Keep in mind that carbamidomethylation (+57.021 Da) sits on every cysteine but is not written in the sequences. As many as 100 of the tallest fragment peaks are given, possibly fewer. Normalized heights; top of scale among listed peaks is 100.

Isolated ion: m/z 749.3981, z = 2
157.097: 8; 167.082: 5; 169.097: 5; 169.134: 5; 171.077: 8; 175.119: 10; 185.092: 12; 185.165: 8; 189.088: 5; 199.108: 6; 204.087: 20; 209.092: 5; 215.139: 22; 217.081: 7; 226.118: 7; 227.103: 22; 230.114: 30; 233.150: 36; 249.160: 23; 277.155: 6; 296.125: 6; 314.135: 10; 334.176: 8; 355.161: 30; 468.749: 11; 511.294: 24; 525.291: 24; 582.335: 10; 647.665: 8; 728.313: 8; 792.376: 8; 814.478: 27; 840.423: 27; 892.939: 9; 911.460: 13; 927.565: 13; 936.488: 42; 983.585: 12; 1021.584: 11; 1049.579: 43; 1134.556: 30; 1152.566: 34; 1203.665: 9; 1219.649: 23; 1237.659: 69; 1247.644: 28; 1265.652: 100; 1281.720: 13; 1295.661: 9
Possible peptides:
* ESPEQIRAPSGIIT, 99%
Modifications: none | Chemical formula: C64H108N18O23 | Share of listed intensity explained: 59% | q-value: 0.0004 | Protein: Low-density lipoprotein receptor-related protein 12 (Lrp12, Q8BUJ9) | Order not shown by the fragments: E1-S2, E4-Q5, P9-G11, I13-T14
Peak identities:
- 157.10: int. SP-CO
- 167.08: int. SP-H2O
- 169.10: int. AP
- 185.09: int. SP
- 189.09: a2+
- 199.11: int. PE-CO
- 209.09: int. PE-H2O
- 215.14: y2-H2O+
- 217.08: b2+
- 227.10: int. PE
- 233.15: y2+
- 296.13: b3-H2O+
- 314.14: b3+
- 355.16: int. PEQ
- 814.48: y8+
- 840.42: b7+
- 911.46: b8+
- 927.57: y9+
- 1134.56: b11-H2O+
- 1152.57: b11+
- 1237.66: a12+
- 1247.64: b12-H2O+
- 1265.65: b12+
- 1281.72: y12+

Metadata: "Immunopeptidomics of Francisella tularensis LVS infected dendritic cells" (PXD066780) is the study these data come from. Undigested sample; no protease applied. Acquired on Q Exactive.